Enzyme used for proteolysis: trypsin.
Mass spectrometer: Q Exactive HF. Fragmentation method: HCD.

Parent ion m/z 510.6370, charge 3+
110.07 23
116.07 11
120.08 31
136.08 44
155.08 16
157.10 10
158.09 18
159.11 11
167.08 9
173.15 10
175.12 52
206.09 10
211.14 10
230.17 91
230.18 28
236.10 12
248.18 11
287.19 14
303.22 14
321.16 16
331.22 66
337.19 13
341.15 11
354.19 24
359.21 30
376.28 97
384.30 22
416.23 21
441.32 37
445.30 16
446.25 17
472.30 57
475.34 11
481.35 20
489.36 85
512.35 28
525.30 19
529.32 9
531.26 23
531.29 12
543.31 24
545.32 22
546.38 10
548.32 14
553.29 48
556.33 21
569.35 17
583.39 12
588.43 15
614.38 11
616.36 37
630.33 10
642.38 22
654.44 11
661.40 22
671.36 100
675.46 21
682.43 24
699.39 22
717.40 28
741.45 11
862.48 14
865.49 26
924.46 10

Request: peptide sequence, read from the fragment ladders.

Precursor (3+) at m/z 510.6370: neutral mass 1528.889 Da.

y ions in order from the C-terminus, measured from water plus a proton (19.018):
y1 376.28: +357.26 = K(+229.16)
y2 489.36: +113.08 = L/I
y3 588.43: +99.07 = V
y4 675.46: +87.03 = S
From the final y ion to the full peptide (MH+): 854.44 = a gap, left open

b series | from N-terminus | start H+ (1.007):
b1 331.22: +330.21 = T with the terminal +229.16
b3 556.33: +225.11 = a gap, perhaps P + Q
b4 671.36: +115.03 = D

Across the two ladders, b 671.36 to the complement of y 675.46: 184.08 = a gap, perhaps P + S

What the steps support is (+229.16)-T<225.11>D<184.08>SVLK(+229.16); they leave the rest open. L = Leu or Ile.

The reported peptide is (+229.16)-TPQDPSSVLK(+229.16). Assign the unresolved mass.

The gap of 225.11 is PQ, calculated 225.111.
The gap of 184.08 is PS, calculated 184.085.
Peptide mass: 1528.887 Da (calculated).

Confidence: firm
Explained peaks: 230.17 whole tag | 303.22 a1 | 331.22 b1 | 341.15 int. PQD | 376.28 y1 | 489.36 y2 | 543.31 y8-NH3++ | 556.33 b3 | 588.43 y3 | 671.36 b4 | 675.46 y4 | 924.46 b7-H2O